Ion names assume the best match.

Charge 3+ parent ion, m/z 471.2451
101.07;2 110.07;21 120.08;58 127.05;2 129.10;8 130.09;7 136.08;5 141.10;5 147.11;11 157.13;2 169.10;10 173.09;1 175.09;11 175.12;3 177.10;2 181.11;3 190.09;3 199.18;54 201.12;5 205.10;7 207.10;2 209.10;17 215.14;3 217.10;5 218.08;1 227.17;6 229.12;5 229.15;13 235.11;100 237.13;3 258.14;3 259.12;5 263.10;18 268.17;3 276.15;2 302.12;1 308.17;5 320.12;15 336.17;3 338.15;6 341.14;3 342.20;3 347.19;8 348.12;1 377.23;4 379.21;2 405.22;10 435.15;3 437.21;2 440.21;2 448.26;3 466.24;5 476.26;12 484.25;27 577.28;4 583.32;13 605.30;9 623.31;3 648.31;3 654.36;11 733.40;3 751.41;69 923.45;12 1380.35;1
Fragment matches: 110.07 immonium H, 120.08 immonium F, 129.10 y1-H2O, 130.09 y1-NH3, 141.10 internal PA-CO, 147.11 y1, 169.10 internal PA, 177.10 internal FG-CO, 181.11 internal HA-CO, 199.18 a2, 201.12 internal ID-CO, 205.10 internal FG, 209.10 internal HA, 227.17 b2, 229.12 internal ID, 235.11 internal DF-CO, 237.13 internal VH, 258.14 y2-H2O, 263.10 internal DF, 268.17 internal PAV, 276.15 y2, 308.17 internal AVH, 320.12 internal DFG, 338.15 internal HAE, 341.14 internal GDPA, 342.20 b3, 347.19 y3, 379.21 internal AVHA, 405.22 internal PAVH, 435.15 internal DFGD, 437.21 internal VHAE, 466.24 y4-H2O, 476.26 internal PAVHA, 484.25 y4, 583.32 y5, 605.30 internal PAVHAE, 654.36 y6, 733.40 y7-H2O, 751.41 y7, 923.45 y9
Interpretation: IIDFGDPAVHAEK (prob. 99%)
PTMs: none
Theoretical neutral mass: 1410.7143 Da
Protein match: Cyclic nucleotide-binding domain-containing protein (HMPREF9195_00353, A0AA87NTG0)
Order not fixed by the main ion series: G5-D6

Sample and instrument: Cell pellets lysed in SDS/DTT with heating and sonication, FASP digestion with trypsin, desalted; nanoLC on a 50 cm C18 column with a 90 min gradient; Q Exactive data-dependent top-10 HCD. The sample: material: cell pellet. Enzyme used for proteolysis: trypsin. The data come from Q Exactive.